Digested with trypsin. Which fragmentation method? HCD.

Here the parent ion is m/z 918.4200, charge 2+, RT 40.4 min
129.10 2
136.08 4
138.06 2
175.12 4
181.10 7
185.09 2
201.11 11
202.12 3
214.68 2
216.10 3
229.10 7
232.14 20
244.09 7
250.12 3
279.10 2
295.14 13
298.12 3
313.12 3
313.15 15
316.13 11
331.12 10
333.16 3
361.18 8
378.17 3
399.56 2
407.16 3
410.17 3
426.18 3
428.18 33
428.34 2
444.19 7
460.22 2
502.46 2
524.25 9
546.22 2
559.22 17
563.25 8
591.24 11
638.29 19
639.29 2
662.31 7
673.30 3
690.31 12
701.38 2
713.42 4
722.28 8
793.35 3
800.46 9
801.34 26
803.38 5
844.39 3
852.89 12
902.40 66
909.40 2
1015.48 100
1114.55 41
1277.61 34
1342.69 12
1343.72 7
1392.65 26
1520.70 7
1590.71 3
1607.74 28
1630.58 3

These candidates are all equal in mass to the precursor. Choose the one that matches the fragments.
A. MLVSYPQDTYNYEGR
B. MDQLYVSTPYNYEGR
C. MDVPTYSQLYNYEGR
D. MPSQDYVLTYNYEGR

D, peptide MPSQDYVLTYNYEGR. Tally of matched b and y ions: 8 for A, 7 for B, 7 for C and 19 for D.

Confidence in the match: high
Peak annotations: 136.08: immonium Y; 175.12: y1+; 185.09: internal PS; 201.11: a2+; 216.10: internal SQ; 229.10: b2+; 232.14: y2+; 244.09: internal QD; 279.10: internal DY; 295.14: internal PSQ-H2O; 298.12: b3-H2O+; 313.15: internal PSQ; 316.13: b3+; 331.12: internal SQD; 361.18: y3+; 378.17: internal DYV; 407.16: internal QDY; 426.18: b4-H2O+; 428.18: internal PSQD; 444.19: b4+; 524.25: y4+; 559.22: b5+; 591.24: internal PSQDY; 638.29: y5+; 690.31: internal PSQDYV; 722.28: b6+; 801.34: y6+; 844.39: y14-NH3++; 852.89: y14++; 902.40: y7+; 909.40: precursor-H2O++; 1015.48: y8+; 1114.55: y9+; 1277.61: y10+; 1392.65: y11+; 1520.70: y12+; 1590.71: y13-NH3+; 1607.74: y13+